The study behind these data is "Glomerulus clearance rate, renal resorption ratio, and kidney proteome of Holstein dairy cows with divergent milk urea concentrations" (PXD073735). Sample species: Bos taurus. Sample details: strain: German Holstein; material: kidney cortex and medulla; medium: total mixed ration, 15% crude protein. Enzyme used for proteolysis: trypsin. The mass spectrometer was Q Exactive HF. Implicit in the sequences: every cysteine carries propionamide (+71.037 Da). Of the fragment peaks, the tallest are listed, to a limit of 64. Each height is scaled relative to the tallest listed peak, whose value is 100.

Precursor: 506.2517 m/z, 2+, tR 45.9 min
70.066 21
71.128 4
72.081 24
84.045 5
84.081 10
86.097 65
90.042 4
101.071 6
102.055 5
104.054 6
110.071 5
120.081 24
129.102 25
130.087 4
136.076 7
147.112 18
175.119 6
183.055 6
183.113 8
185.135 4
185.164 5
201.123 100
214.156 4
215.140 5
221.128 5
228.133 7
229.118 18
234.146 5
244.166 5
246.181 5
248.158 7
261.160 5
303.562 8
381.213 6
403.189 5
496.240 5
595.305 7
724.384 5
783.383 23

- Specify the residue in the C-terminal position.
  It is lysine (K).

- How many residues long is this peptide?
  9 residues in total.

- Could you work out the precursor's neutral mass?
  M = (m/z − 1.00728) × 2 = 1010.489 Da.

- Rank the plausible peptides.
  1. DISTVDFSK	99%

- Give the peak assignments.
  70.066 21 n/a
71.128 4 n/a
72.081 24 imm. V
84.045 5 n/a
84.081 10 imm. K-NH3
86.097 65 imm. L/I
90.042 4 n/a
101.071 6 n/a
102.055 5 n/a
104.054 6 n/a
110.071 5 n/a
120.081 24 imm. F
129.102 25 y1-H2O
130.087 4 y1-NH3
136.076 7 n/a
147.112 18 y1
175.119 6 n/a
183.055 6 n/a
183.113 8 n/a
185.135 4 n/a
185.164 5 n/a
201.123 100 a2
214.156 4 n/a
215.140 5 n/a
221.128 5 n/a
228.133 7 n/a
229.118 18 b2
234.146 5 y2
244.166 5 n/a
246.181 5 n/a
248.158 7 n/a
261.160 5 n/a
303.562 8 n/a
381.213 6 y3
403.189 5 n/a
496.240 5 y4
595.305 7 y5
724.384 5 n/a
783.383 23 y7

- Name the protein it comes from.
  Acetyl-coenzyme A transporter 1 (SLC33A1, Q0VCP0), residues 55 to 63.

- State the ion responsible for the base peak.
  mz=201.123; ion=a2; description=the first 2 residues (DI), charge 1+, minus CO

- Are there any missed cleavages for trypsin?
  No missed sites.

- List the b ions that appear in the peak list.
  b2.